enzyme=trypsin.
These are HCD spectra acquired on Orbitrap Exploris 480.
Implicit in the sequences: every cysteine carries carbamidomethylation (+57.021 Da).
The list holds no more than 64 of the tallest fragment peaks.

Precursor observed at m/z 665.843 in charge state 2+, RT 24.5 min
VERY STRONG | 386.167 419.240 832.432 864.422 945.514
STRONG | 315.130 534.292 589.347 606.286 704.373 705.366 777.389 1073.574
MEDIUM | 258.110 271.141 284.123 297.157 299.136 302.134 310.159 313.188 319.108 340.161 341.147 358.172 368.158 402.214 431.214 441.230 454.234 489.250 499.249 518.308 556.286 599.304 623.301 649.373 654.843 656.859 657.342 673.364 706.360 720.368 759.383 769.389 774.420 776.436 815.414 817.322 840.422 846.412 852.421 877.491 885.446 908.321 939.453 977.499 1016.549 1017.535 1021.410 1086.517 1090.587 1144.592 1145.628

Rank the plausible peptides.
DAAGAIQDAVPFR 99%

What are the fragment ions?
419.24 is y(3), 518.31 is y(4), 589.35 is y(5), 704.37 is y(6), 832.43 is y(7), 945.51 is y(8), 1016.55 is y(9), 1073.57 is y(10), 258.11 is b(3), 315.13 is b(4), 386.17 is b(5), 499.25 is b(6), 402.21 is y(3)-NH3, 368.16 is b(5)-H2O, 358.17 is a(5), 271.14 is internal AAGA, 313.19 is internal AIQ

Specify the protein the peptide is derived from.
SbsA Ig-like domain-containing protein (HNV28_20375, A0A7Y4IJX2), residues 554 to 566.

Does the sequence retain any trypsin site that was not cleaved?
Count: 0.

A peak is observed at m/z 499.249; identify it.
Ion b(6) is the peak at m/z 499.249: the first 6 residues (DAAGAI), charge 1+.